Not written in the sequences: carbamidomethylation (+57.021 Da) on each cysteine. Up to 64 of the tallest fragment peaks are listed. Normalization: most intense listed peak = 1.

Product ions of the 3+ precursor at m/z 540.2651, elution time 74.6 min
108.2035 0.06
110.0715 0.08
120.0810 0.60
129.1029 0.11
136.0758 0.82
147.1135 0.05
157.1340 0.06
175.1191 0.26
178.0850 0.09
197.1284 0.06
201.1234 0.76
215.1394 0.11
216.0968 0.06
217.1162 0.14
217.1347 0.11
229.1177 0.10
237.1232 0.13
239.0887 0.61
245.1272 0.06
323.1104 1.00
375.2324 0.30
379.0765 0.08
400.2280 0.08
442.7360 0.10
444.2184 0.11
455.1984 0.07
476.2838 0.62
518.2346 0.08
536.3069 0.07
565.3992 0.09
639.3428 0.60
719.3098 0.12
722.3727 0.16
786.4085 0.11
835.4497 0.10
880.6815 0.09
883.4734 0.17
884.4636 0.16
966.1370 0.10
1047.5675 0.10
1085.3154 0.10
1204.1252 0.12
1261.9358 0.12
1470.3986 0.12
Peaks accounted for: Imm-Y (136.0758), a(2) (201.1234), y(4) (476.2838), y(5) (639.3428), Imm-F (120.0810), y(3) (375.2324), y(1) (175.1191), y(7) (883.4734), int PF-CO (217.1347), y(6) (786.4085), b(2) (229.1177), int PF (245.1272), int NT (216.0968)
Top candidate: DLNTYEPFYTVTR
How sure: 99%
Modified residues: none
Calculated monoisotopic mass: 1617.7675 Da
Precursor error: +3.7 ppm
Cleavages seen: 7 of 12
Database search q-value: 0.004
Protein's organism: Drosophila melanogaster
Precursor neutral mass: 1617.773 Da

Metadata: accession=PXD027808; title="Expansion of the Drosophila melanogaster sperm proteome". In terms of species, the sample is from Drosophila melanogaster. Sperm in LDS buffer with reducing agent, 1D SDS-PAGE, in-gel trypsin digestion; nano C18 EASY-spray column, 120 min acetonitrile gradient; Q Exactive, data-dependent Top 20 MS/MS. Sample details: strain: w1118; material: sperm from seminal vesicles; time: 7 days old; medium: cornmeal medium. Proteolytic enzyme: trypsin. Instrument | Q Exactive.